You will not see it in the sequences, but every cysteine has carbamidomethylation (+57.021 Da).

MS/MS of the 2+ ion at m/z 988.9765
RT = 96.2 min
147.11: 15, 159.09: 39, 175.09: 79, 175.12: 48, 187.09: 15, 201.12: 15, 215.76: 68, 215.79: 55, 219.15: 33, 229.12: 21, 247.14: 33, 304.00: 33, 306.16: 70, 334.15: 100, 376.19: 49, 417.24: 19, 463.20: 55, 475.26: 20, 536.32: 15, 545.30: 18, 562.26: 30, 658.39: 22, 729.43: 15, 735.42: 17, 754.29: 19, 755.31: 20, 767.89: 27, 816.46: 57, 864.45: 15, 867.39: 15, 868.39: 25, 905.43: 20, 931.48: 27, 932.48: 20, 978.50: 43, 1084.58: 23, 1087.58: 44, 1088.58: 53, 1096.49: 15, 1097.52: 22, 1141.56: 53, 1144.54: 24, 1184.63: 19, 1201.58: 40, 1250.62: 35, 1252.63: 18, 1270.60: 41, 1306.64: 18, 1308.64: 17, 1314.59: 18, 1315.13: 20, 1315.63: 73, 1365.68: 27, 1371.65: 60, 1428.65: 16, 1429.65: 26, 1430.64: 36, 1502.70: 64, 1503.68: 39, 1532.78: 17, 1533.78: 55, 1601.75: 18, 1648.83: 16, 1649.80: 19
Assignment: FVEVMTEYNEAQTLFR
How sure: confident, 99%
Mass error: +1.8 ppm; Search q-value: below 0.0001; Protein: Syntaxin 2 (STX2, F1MNQ8); Protein positions: 126-141; Observed mass: 1975.938 Da; Stretches of unproven order: F1-V2, A11-Q12, T13-F15
Interpreted peaks:
* 175.12 = y1
* 219.15 = a2
* 247.14 = b2
* 376.19 = b3
* 475.26 = b4
* 536.32 = y4
* 735.42 = y6
* 864.45 = y7
* 978.50 = y8
* 1141.56 = y9
* 1270.60 = y10
* 1371.65 = y11
* 1502.70 = y12
* 1601.75 = y13

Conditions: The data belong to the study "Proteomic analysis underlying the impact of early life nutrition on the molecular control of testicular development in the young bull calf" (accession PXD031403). This one is from Bos taurus. The sample: material: testes parenchyma. The sample was digested using trypsin. Fragmentation was carried out by HCD, with Q Exactive as the instrument.